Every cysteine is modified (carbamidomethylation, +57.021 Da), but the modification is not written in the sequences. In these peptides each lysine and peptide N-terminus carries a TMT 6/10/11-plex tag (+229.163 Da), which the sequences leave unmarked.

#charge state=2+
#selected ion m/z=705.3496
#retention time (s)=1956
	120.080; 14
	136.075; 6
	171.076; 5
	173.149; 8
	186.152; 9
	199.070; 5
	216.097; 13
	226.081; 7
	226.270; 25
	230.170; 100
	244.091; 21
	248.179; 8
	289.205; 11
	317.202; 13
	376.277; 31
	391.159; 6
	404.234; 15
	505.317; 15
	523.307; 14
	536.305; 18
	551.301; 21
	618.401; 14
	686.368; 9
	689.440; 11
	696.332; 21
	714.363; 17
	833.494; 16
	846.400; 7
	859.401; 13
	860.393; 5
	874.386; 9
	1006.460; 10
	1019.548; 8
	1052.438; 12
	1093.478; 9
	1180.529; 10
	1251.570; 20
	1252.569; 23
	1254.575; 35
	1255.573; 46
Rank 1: SSFYCCK
Reliability: very high, 99%
Modifications: only the fixed ones | Elemental formula: C56[13C]8H98N12[15N]2O17S2 | Error: -2.7 ppm | Intensity explained: 50% | Bond coverage: 6 of 6 | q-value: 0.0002 | Protein's organism: Homo sapiens | Order not fixed by the main ion series: none
Marked peaks:
y1	376.277
y2	536.305
y3	696.332
y4	859.401
y5	1006.460
b1	317.202
b2	404.234
b3	551.301
b4	714.363
b5	874.386
a1	289.205
a3	523.307
a4	686.368
a5	846.400
imm. F	120.080
imm. Y	136.075
tag ion	230.170

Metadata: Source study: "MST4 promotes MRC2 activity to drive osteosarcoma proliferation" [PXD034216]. Derived from Homo sapiens. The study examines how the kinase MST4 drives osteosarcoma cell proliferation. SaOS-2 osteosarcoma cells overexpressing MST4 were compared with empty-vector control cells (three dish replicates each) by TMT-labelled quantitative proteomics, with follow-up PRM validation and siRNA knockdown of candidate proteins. Sample conditions: strain: SaOS-2; material: osteosarcoma cells; tmt mix: MST4 overexpression and empty vector control, three replicates each. Digestion was done with trypsin. Mass spectrometer Orbitrap Fusion, fragmentation HCD.